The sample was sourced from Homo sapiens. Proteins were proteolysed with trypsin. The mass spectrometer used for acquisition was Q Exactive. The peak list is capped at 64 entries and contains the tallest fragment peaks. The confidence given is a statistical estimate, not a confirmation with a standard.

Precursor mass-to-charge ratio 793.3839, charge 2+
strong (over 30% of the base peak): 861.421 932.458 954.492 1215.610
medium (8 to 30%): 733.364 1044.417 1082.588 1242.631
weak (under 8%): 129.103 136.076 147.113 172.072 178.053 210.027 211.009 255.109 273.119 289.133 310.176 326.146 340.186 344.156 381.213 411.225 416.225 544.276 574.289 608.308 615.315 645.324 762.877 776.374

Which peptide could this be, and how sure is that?
#1 (carb)-QTAC(cam)KPEIAYAYK | highly likely, 90%

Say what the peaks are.
- y1, 147.11
- y2, 310.18
- y3, 381.21
- y4, 544.28
- y5, 615.32
- y8, 954.49
- y9, 1082.59
- b1, 172.07
- b2, 273.12
- b3, 344.16
- y1-H2O, 129.10
- b2-H2O, 255.11
- b3-H2O, 326.15
- int(C(cam)K), 289.13
- int(PEI), 340.19
- int(PEIA), 411.23
- int(PEIAY), 574.29
- int(PEIAYA), 645.32
- Imm-Y, 136.08

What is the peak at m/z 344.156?
The m/z 344.156 peak is b3, meaning the first 3 residues (QTA), charge 1+.

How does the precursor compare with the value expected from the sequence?
theoretical_mz=793.3876; error=-4.7 ppm.

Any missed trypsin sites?
None.

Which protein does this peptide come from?
Complement C5 (C5, P01031), residues 1550 to 1562.